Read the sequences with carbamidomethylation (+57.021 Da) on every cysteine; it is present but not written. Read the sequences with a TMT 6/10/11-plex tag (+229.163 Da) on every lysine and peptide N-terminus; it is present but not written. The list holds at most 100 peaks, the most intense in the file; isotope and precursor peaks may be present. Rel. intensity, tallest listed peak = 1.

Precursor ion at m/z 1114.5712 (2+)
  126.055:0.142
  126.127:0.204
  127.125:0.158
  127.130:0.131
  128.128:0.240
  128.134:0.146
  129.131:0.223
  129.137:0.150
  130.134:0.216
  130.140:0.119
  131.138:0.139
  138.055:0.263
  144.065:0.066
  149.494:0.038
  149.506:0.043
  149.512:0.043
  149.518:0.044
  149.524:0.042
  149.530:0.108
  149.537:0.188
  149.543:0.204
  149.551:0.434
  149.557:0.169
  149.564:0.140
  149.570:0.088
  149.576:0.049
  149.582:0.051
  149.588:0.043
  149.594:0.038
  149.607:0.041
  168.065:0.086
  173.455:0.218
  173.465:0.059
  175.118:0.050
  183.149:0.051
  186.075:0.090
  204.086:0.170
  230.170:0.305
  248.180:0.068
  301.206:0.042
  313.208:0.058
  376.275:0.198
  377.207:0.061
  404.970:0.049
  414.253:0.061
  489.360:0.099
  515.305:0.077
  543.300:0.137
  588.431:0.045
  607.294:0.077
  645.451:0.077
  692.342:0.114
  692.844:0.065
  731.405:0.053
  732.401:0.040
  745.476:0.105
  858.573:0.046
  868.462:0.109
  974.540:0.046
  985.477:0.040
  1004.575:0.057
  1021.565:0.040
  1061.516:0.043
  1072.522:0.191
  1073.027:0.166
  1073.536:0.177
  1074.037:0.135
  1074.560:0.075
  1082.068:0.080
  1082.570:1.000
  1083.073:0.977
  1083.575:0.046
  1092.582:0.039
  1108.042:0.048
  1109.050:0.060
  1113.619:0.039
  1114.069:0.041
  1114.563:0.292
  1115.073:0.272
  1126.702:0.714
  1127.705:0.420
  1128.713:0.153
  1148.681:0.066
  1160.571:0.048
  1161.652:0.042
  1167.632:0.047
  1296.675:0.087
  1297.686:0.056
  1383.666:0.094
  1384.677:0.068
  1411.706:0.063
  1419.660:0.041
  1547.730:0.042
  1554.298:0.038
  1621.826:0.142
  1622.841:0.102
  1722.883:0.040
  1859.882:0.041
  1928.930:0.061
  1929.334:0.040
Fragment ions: 376.275: y1; 489.360: y2; 745.476: y4; 1004.575: y6; 1167.632: y7; 1296.675: y8; 1411.706: y9; 1621.826: y11; 377.207: b1; 607.294: b3; 414.253: b2-CH4SO; 543.300: b3-CH4SO; 868.462: b6-CH4SO; 1160.571: b8-CH4SO; 1419.660: b10-CH4SO; 1547.730: b11-CH4SO; 1082.570: p-CH4SO++; 1114.563: p++; 230.170: cleaved tag; 126.127: tag reporter; 127.125: tag reporter; 127.130: tag reporter; 128.128: tag reporter; 128.134: tag reporter; 129.131: tag reporter; 129.137: tag reporter; 130.134: tag reporter; 130.140: tag reporter; 131.138: tag reporter; 1083.073: p-CH4SO++ isotope; 1083.575: p-CH4SO++ 2nd isotope; 1115.073: p++ isotope; 1297.686: y8 isotope; 1622.841: y11 isotope
Likeliest peptide: M[+15.9949]TEPIDEYCVQQLK [90%]
Calculated mass: 2227.1270 Da
Explained intensity: 48%
Bonds covered: 9 of 13
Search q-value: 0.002
Peptide ends: one end was not made by the enzyme
Stretches of unproven order: T2-E3, P4-I5, C9-V10

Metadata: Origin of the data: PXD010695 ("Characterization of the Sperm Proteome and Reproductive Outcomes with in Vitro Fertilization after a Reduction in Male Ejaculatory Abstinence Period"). Material from Homo sapiens was analysed. Conditions of this sample: material: sperm from semen; clinical group: normal. The proteins had been digested by trypsin. How were the spectra acquired? On Orbitrap Fusion, using HCD.